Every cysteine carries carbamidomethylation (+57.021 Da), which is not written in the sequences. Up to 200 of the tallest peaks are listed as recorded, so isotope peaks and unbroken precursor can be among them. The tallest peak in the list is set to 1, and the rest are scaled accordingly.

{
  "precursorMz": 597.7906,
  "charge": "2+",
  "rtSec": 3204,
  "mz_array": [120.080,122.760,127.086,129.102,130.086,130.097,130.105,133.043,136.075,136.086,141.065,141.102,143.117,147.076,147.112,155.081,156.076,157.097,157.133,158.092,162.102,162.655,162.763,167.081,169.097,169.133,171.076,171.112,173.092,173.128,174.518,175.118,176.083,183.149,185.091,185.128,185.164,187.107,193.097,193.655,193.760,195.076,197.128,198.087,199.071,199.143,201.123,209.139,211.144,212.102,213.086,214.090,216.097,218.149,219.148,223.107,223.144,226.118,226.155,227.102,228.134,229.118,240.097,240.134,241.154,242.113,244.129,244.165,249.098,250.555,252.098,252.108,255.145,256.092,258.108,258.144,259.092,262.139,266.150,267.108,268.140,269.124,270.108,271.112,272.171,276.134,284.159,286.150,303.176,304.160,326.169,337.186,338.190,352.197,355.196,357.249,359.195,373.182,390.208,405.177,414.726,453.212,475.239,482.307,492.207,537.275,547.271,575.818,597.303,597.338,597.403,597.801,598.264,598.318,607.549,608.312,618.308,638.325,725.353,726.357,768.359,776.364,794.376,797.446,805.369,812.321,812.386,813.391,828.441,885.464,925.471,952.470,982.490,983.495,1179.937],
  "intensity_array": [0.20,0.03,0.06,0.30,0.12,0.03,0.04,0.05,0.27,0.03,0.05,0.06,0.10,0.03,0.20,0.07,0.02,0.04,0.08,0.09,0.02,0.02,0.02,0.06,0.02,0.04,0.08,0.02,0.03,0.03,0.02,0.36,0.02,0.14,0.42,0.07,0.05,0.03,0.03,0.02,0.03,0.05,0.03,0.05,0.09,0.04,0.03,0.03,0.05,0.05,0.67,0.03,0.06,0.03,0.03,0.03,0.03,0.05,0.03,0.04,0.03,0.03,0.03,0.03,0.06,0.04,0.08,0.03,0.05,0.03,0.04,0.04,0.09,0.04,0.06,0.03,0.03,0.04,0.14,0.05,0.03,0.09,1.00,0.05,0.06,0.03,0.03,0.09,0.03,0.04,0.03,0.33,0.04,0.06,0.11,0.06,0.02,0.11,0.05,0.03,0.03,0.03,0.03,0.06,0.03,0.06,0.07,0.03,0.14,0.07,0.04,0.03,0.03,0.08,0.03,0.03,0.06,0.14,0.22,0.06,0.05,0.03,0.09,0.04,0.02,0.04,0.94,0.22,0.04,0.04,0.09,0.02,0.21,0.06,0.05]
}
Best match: [+26.0157]-ADGISSTFSQR [80%]
Neutral mass: 1193.567 Da
Ions assigned: 175.118 = y1 | 303.176 = y2 | 390.208 = y3 | 537.275 = y4 | 638.325 = y5 | 725.353 = y6 | 812.386 = y7 | 925.471 = y8 | 982.490 = y9 | 213.086 = b2 | 270.108 = b3 | 805.369 = b8 | 158.092 = y1-NH3 | 286.150 = y2-NH3 | 373.182 = y3-NH3 | 794.376 = y7-H2O | 195.076 = b2-H2O | 252.098 = b3-H2O | 185.091 = a2 | 242.113 = a3 | 143.117 = int. GI-CO | 171.112 = int. GI | 173.128 = int. IS-CO | 198.087 = int. SQ-H2O | 201.123 = int. IS | 216.097 = int. SQ | 240.134 = int. GIS-H2O | 258.144 = int. GIS | 120.080 = F immonium | 214.090 = b2 isotope | 271.112 = b3 isotope | 726.357 = y6 isotope | 813.391 = y7 isotope | 983.495 = y9 isotope

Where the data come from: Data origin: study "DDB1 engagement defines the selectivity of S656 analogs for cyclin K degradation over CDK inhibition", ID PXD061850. The sample was prepared from Homo sapiens. Protease: trypsin. Instrument: Q Exactive HF; fragmentation: HCD.